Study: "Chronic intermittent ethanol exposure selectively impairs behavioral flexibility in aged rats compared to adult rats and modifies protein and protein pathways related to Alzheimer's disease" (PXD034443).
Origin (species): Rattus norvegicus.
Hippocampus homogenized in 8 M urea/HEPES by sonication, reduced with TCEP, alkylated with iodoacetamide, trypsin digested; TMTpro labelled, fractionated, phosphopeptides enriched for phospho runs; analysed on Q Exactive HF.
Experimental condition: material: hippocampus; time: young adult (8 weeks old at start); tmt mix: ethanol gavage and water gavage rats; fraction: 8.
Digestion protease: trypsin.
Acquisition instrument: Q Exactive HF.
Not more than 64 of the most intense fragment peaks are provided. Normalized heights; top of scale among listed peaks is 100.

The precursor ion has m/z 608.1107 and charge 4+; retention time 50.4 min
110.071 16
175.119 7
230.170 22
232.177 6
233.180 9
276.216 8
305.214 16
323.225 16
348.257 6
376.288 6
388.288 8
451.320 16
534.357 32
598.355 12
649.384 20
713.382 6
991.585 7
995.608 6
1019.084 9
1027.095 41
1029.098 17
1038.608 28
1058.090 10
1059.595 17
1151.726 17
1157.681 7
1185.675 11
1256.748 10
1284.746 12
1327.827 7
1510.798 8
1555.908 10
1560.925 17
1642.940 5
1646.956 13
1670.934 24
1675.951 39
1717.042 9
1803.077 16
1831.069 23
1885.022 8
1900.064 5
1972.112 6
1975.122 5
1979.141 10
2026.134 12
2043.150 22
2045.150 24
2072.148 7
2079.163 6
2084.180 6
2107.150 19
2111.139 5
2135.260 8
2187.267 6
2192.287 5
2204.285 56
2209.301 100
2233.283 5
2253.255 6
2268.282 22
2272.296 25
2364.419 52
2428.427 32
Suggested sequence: (+304.21)-K(+304.21)GEDFVK(+304.21)N(+0.98)M(+15.99)K(+304.21) (prob. 80%)
Ions assigned: {"305.214": "whole tag", "451.320": "y1", "534.357": "y2-CH4SO", "598.355": "y2", "649.384": "y3-CH4SO", "713.382": "y3", "1038.608": "b4", "1157.681": "a5", "1185.675": "b5", "1256.748": "a6", "1284.746": "b6", "1327.827": "y6-CH4SO", "1717.042": "b7"}